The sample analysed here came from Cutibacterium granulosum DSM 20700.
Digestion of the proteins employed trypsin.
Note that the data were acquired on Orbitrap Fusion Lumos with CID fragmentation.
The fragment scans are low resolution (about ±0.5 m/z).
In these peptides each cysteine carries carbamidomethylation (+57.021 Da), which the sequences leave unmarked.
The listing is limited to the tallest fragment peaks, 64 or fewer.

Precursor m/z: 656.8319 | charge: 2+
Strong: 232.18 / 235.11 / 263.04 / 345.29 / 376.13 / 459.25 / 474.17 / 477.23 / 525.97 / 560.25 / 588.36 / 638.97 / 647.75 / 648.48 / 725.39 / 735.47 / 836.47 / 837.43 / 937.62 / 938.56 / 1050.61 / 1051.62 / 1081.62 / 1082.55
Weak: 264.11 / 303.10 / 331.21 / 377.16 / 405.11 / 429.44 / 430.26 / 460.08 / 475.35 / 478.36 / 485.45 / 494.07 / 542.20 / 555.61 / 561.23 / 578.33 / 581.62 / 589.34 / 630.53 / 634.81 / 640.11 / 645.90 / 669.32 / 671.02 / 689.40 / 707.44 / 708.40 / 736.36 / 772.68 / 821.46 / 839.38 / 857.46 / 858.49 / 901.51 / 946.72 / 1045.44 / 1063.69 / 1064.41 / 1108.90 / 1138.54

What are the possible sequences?
DFLTTFNEIGR, very strong, 99%

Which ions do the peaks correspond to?
- 232.18: y2+
- 235.11: a2+
- 263.04: b2+
- 345.29: y3+
- 376.13: b3+
- 377.16: b3+ isotope
- 459.25: b4-H2O+
- 460.08: b4-H2O+ isotope
- 474.17: y4+
- 475.35: y4+ isotope
- 477.23: b4+
- 478.36: b4+ isotope
- 525.97: y9++
- 560.25: b5-H2O+
- 561.23: b5-H2O+ isotope
- 578.33: b5+
- 588.36: y5+
- 589.34: y5+ isotope
- 647.75: parent-H2O++
- 707.44: b6-H2O+
- 708.40: b6-H2O+ isotope
- 725.39: b6+
- 735.47: y6+
- 736.36: y6+ isotope
- 821.46: b7-H2O+
- 836.47: y7+
- 837.43: y7+ isotope
- 839.38: b7+
- 937.62: y8+
- 938.56: y8+ isotope
- 1050.61: y9+
- 1051.62: y9+ isotope
- 1063.69: b9-H2O+
- 1081.62: b9+
- 1082.55: b9+ isotope
- 1138.54: b10+

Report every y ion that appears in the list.
y2, y3, y4, y5, y6, y7, y8 and y9.

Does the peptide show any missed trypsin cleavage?
Missed cleavages: none.

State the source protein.
DNA repair protein (L860_11755, A0A9X5LT05), residues 309 to 319; it is shared, with other genes numbering 2.

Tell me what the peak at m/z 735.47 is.
The identity of the m/z 735.47 peak is y6+: the last 6 residues (FNEIGR), charge 1+.